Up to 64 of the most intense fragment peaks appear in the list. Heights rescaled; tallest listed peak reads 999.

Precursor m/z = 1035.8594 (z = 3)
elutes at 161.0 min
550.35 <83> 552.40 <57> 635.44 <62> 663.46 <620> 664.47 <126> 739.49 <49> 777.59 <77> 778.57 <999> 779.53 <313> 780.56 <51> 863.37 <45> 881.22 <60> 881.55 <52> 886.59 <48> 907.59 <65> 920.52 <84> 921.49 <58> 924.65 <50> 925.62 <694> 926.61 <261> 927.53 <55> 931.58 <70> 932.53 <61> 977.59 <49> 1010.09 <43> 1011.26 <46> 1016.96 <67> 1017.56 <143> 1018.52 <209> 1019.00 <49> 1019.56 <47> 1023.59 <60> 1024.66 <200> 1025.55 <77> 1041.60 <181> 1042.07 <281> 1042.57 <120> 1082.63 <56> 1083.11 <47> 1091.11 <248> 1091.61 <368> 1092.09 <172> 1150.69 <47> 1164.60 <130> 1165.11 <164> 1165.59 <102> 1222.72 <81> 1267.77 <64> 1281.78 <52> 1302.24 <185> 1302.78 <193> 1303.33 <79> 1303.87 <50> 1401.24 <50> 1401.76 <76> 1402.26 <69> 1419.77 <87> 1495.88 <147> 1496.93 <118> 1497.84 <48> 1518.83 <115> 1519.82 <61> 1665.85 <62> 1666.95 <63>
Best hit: [iTRAQ8plex]-NMIPFDQMTIDDLNEVFPETK[iTRAQ8plex]
Estimated probability: 99%
Modifications: an iTRAQ 8-plex tag on the N-terminus and an iTRAQ 8-plex tag on K21; Bond coverage: 9 of 20; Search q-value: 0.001; From protein: ATP synthase peripheral stalk subunit d, mitochondrial (Atp5pd, P31399); Protein positions: 124-144; Observed mass: 3104.556 Da; Order not fixed by the main ion series: N1-M2, P4-Q7, T9-L13, N14-E15, P18-E19, T20-K21
Annotation: b2 = 550.35, y2 = 552.40, a3 = 635.44, b3 = 663.46, y4 = 778.57, y4 iso1 = 779.53, y5 = 925.62, y5 iso1 = 926.61, y6 = 1024.66, y6 iso1 = 1025.55, b15^2+ = 1041.60, b16^2+ or y16-H2O^2+ = 1091.11, b7 = 1150.69, b17^2+ or y17-H2O^2+ = 1164.60, y8 = 1267.77, b8 = 1281.78, y10 or b10 = 1495.88

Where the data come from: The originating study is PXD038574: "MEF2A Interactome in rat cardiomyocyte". The origin of the sample is Rattus norvegicus. The sample: strain: Sprague Dawley; material: primary neonatal cardiomyocytes; treatment: anti-Flag immunoprecipitation; medium: DMEM/F12 with 10% fetal bovine serum; mixed conditions: 3 Flag-MEF2A transfected and 3 non-transfected control IPs. Proteolysis was carried out with trypsin. Fragmentation was carried out by CID, with Orbitrap Fusion as the instrument. The fragment scans are low resolution (about ±0.5 m/z).